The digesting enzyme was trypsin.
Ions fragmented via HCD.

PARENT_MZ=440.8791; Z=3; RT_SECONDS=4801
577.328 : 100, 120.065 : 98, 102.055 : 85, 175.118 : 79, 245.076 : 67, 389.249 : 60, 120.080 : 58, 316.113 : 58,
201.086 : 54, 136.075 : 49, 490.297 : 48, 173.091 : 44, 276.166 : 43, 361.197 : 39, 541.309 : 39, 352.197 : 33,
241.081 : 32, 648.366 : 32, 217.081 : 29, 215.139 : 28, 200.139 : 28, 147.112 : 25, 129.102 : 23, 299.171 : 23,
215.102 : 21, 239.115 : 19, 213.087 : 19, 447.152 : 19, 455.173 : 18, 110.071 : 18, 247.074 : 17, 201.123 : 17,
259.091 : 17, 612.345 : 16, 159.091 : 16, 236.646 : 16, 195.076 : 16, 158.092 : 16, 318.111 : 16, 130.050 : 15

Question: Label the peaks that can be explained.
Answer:
m/z 175.118: y1 +R
m/z 276.166: y2 +T
m/z 389.249: y3 +L
m/z 490.297: y4 +T
m/z 577.328: y5 +S
m/z 648.366: y6 +A
m/z 259.091: b2 +EE
m/z 158.092: y1-NH3
m/z 236.646: y4-H2O^2
m/z 241.081: b2-H2O
m/z 455.173: b4-H2O
m/z 102.055: a1
m/z 316.113: internal DEA

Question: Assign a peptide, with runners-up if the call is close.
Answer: {"EEVDEAASTLTR": "99%"}

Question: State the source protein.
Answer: F-box only protein 4 (FBXO4, Q9UKT5), residues 50 to 61.